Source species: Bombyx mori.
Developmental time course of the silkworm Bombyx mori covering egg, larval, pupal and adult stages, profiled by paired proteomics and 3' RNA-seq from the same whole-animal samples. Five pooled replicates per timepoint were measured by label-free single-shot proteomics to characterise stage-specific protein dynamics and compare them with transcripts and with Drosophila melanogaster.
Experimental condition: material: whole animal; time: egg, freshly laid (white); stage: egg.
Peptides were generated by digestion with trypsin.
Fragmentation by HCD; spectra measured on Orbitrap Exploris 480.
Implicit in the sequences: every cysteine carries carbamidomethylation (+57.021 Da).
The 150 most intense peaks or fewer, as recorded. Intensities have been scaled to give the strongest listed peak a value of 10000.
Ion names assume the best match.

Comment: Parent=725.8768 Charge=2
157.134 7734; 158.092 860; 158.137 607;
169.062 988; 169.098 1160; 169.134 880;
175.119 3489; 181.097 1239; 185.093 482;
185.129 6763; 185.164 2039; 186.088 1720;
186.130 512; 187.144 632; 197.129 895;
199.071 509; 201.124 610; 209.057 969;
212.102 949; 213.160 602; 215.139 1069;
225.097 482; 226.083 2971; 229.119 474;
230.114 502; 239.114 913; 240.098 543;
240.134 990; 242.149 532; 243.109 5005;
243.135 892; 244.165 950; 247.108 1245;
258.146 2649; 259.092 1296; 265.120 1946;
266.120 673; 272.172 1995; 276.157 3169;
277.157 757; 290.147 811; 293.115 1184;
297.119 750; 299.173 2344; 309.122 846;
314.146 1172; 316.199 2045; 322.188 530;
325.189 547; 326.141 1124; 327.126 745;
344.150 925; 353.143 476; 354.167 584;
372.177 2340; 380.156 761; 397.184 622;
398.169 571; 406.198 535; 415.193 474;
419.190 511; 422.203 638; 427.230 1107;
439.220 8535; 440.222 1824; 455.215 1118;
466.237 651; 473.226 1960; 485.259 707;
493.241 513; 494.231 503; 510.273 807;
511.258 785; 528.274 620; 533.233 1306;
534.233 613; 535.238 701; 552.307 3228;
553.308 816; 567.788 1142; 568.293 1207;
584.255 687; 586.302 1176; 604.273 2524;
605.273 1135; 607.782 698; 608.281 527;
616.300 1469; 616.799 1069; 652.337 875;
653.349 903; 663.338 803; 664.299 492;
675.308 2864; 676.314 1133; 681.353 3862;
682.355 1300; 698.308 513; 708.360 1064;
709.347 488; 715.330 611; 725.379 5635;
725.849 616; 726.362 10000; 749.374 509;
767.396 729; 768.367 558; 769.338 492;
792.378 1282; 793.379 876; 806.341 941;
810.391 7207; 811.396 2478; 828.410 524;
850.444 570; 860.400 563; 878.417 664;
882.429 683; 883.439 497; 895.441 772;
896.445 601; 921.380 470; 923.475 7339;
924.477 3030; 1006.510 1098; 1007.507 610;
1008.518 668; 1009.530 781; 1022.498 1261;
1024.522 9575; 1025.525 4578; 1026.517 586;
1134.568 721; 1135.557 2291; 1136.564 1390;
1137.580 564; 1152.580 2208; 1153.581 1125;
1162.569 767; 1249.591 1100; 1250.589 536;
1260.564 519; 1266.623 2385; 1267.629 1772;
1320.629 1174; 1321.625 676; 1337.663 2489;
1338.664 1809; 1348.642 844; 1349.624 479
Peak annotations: 276.157 (y2), 439.220 (y3), 552.307 (y4), 681.353 (y5), 810.391 (y6), 923.475 (y7), 1024.522 (y8), 1152.580 (y9), 1266.623 (y10), 1337.663 (y11), 185.129 (b2), 299.173 (b3), 427.230 (b4), 528.274 (b5), 258.146 (y2-18), 663.338 (y5-18), 792.378 (y6-18), 397.184 (y6-17^2+), 1006.510 (y8-18), 1134.568 (y9-18), 1135.557 (y9-17), 567.788 (y9-18^2+), 1249.591 (y10-17), 1320.629 (y11-17), 510.273 (b5-18), 511.258 (b5-17), 882.429 (b8-17), 157.134 (a2), 158.092 (int. AN-28), 186.088 (int. AN), 187.144 (int. TL-28), 197.129 (int. TL-18), 212.102 (int. QT-18), 215.139 (int. TL), 230.114 (int. QT), 243.109 (int. NQ), 243.135 (int. LE), 259.092 (int. EE), 265.120 (int. YE-28), 277.157 (int. IY), 293.115 (int. YE), 314.146 (int. ANQ), 354.167 (int. LEE-18), 372.177 (int. LEE), 406.198 (int. EIY), 415.193 (int. ANQT), 473.226 (int. TLEE), 485.259 (int. LEEI), 535.238 (int. EEIY), 158.137 (a2 13C), 186.130 (b2 13C), 266.120 (int. YE-28 13C), 440.222 (y3 13C), 553.308 (y4 13C), 568.293 (y9-18^2+ 13C), 682.355 (y5 13C), 793.379 (y6-18 13C), 811.396 (y6 13C), 883.439 (b8-17 13C), 924.477 (y7 13C), 1007.507 (y8-18 13C), 1008.518 (y8-18 13C2), 1009.530 (y8-18 13C3), 1025.525 (y8 13C), 1136.564 (y9-17 13C), 1153.581 (y9 13C), 1250.589 (y10-17 13C), 1267.629 (y10 13C), 1321.625 (y11-17 13C), 1338.664 (y11 13C)
Peptide matches:
1. IANQTLEEIYEK (0.99)
Molecular formula: C64H103N15O23; Calculated monoisotopic mass: 1449.7351 Da; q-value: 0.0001; Source protein: Presequence protease, mitochondrial (A0A8R2R3P3); Location: 406-417; Taxon: Bombyx mori; Observed mass: 1449.739 Da; Order taken from the database: E11-K12